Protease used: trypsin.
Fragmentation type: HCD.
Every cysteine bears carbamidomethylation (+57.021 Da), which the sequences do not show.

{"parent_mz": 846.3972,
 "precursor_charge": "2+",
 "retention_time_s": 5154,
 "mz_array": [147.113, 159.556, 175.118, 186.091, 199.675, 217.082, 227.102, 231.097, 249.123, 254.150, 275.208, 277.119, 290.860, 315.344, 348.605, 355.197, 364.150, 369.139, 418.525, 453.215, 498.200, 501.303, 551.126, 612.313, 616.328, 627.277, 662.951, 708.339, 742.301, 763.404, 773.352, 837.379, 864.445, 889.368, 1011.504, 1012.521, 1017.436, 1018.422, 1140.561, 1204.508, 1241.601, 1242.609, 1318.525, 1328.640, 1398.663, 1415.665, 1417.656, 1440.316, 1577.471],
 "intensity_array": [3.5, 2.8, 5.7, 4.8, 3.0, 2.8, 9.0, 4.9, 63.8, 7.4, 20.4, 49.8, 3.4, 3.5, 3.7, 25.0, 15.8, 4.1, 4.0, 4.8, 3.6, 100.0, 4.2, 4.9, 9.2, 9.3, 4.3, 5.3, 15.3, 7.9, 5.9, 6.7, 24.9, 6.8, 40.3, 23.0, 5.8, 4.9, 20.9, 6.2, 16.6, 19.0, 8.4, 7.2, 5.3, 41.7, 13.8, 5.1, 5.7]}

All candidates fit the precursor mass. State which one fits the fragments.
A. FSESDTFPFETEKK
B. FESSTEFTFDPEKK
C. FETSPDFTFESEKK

B

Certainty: high
Explained peaks: 147.113: y(1); 275.208: y(2); 501.303: y(4); 616.328: y(5); 763.404: y(6); 864.445: y(7); 1011.504: y(8); 1140.561: y(9); 1241.601: y(10); 1328.640: y(11); 1415.665: y(12); 708.339: y(12)^2; 277.119: b(2); 364.150: b(3); 773.352: b(13)^2; 1398.663: y(12)-NH3; 249.123: a(2); 837.379: parent-H2O^2; 217.082: int(ES); 227.102: int(PE); 231.097: int(TE); 355.197: int(PEK); 1242.609: y(10)+i